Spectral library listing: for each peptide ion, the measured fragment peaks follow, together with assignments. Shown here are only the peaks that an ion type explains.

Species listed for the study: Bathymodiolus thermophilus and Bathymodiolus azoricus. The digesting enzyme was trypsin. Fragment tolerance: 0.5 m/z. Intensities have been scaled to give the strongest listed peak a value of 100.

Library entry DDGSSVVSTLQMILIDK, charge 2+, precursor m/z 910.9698
(375.35,12) y3; (488.39,28) y4; (489.39,6) y4 M+1; (543.16,15) b6-H2O;
(544.21,5) b6-H2O M+1; (561.21,14) b6; (562.23,4) b6 M+1; (601.44,6) y5;
(632.42,5) a7; (642.29,15) b7-H2O; (643.43,5) b7-H2O M+1; (660.41,21) b7;
(661.38,8) b7 M+1; (729.40,4) b8-H2O; (732.44,11) y6; (747.50,5) b8;
(830.44,4) b9-H2O; (843.67,12) y7-NH3; (860.53,30) y7; (861.63,8) y7 M+1;
(902.00,11) precursor-H2O^2; (943.53,5) b10-H2O; (944.72,4) b10-H2O M+1; (961.60,8) b10;
(973.57,14) y8; (974.64,7) y8 M+1; (1074.72,15) y9; (1075.68,13) y9 M+1;
(1089.51,5) b11; (1144.75,3) y10-NH3; (1161.65,100) y10; (1162.67,64) y10 M+1;
(1220.61,3) b12; (1260.75,69) y11; (1261.78,41) y11 M+1; (1315.86,8) b13-H2O;
(1333.76,16) b13; (1334.77,11) b13 M+1; (1359.84,5) y12; (1446.83,11) y13 or b14;
(1541.96,5) b15-H2O; (1559.80,9) b15; (1560.84,10) b15 M+1; (1674.99,3) b16;
(1675.88,4) b16 M+1
Estimated confidence: 99%

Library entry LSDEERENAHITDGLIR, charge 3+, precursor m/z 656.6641
(458.40,45) y4; (459.37,10) y4 M+1; (508.93,18) y13^3; (555.41,8) y10^2 or y5-H2O;
(573.36,22) y5; (582.31,20) b10-H2O^2; (590.10,8) y15^3; (591.40,100) b10^2;
(639.03,12) b11-H2O^2; (647.90,47) b11^2; (674.39,75) y6; (675.44,31) y6 M+1;
(747.00,12) b13-H2O^2; (756.04,26) b13^2; (787.45,52) y7; (788.52,29) y7 M+1;
(827.12,15) y14^2; (859.46,5) b7; (884.54,25) y15^2; (924.58,9) y8;
(928.22,18) y16^2; (1044.40,27) b9; (1045.39,14) b9 M+1
Estimated confidence: 99%

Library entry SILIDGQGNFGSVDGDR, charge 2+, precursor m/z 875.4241
(314.26,15) b3; (347.28,12) y3; (427.39,9) b4; (462.24,50) y4;
(463.24,7) y4 M+1; (542.31,12) b5; (561.28,19) y5; (581.43,6) b6-H2O;
(599.45,4) b6; (648.32,26) y6; (649.38,6) y6 M+1; (662.34,4) y13^2;
(705.31,54) y7; (706.40,16) y7 M+1; (710.36,14) b7-NH3; (711.26,4) b7-NH3 M+1;
(718.94,45) y14^2; (727.35,9) b7; (775.52,100) y15^2; (784.43,8) b8;
(852.45,36) y8; (853.55,12) y8 M+1; (866.41,23) precursor-H2O^2; (898.51,8) b9;
(966.49,15) y9; (967.29,9) y9 M+1; (1023.39,80) y10; (1024.38,25) y10 M+1;
(1027.56,13) b10-H2O; (1045.56,21) b10; (1046.55,9) b10 M+1; (1102.60,11) b11;
(1103.53,4) b11 M+1; (1134.51,7) y11-NH3; (1151.58,5) y11; (1189.63,6) b12;
(1208.52,59) y12; (1209.47,27) y12 M+1; (1288.71,19) b13; (1289.70,13) b13 M+1;
(1305.59,7) y13-H2O; (1323.52,70) y13; (1324.44,34) y13 M+1; (1403.69,5) b14;
(1436.69,17) y14; (1437.69,6) y14 M+1; (1549.66,5) y15; (1550.73,4) y15 M+1;
(1575.64,4) b16
Estimated confidence: 99%

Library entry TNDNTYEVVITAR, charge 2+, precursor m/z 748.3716
(246.22,5) y2; (331.29,6) b3; (347.28,42) y3; (428.30,3) b4-NH3;
(460.36,70) y4; (461.47,7) y4 M+1; (528.20,8) b5-H2O; (529.18,11) b5-NH3;
(546.17,10) b5; (559.34,60) y5; (560.44,11) y5 M+1; (658.41,34) y6;
(659.47,9) y6 M+1; (709.38,12) b6; (739.58,100) precursor-H2O^2; (787.53,53) y7;
(788.55,15) y7 M+1; (820.32,11) b7-H2O; (838.45,10) b7; (919.43,11) b8-H2O;
(920.41,30) b8-NH3; (921.43,9) b8-NH3 M+1; (937.53,13) b8; (938.54,3) b8 M+1;
(950.49,48) y8; (951.50,27) y8 M+1; (1019.36,26) b9-NH3; (1020.38,10) b9-NH3 M+1;
(1036.42,14) b9; (1037.37,5) b9 M+1; (1051.58,25) y9; (1052.61,9) y9 M+1;
(1131.56,10) b10-H2O; (1132.47,19) b10-NH3; (1133.49,9) b10-NH3 M+1; (1148.62,4) y10-NH3;
(1149.47,25) b10; (1150.53,14) b10 M+1; (1165.67,14) y10; (1250.61,8) b11;
(1263.59,7) y11-NH3; (1280.66,20) y11; (1281.62,14) y11 M+1
Estimated confidence: 99%